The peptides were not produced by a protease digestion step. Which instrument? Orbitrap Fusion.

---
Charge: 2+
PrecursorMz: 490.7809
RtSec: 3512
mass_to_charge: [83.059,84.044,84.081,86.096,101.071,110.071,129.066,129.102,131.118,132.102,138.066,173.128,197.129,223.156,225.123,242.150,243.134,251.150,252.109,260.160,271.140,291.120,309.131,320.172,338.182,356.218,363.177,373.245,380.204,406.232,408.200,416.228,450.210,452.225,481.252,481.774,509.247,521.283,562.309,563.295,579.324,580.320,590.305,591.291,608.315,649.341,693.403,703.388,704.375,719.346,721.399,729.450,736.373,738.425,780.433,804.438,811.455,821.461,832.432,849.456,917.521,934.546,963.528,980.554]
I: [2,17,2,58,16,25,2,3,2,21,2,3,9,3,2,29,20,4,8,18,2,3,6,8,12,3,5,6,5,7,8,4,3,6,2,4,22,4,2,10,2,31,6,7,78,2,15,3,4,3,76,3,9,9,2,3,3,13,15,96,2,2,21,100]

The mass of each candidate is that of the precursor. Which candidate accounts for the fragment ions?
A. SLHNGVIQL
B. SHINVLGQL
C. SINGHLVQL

A

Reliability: confident, 99%
Interpreted peaks: imm(Q-NH3) at 84.044, imm(L/I) at 86.096, imm(Q) at 101.071, imm(H) at 110.071, y1 at 132.102, a2 at 173.128, LH-CO internal at 223.156, y2-H2O at 242.150, y2-NH3 at 243.134, LH internal at 251.150, HN internal at 252.109, y2 at 260.160, NGV internal at 271.140, HNG internal at 309.131, b3-H2O at 320.172, b3 at 338.182, y3-NH3 at 356.218, y3 at 373.245, HNGV internal at 408.200, b8-H2O^2 at 416.228, b4 at 452.225, a5 at 481.252, parent-H2O^2 at 481.774, b5 at 509.247, a6 at 580.320, b6-H2O at 590.305, b6-NH3 at 591.291, b6 at 608.315, a7 at 693.403, b7-H2O at 703.388, b7-NH3 at 704.375, b7 at 721.399, y7 at 780.433, a8 at 821.461, b8-NH3 at 832.432, b8 at 849.456, parent at 980.554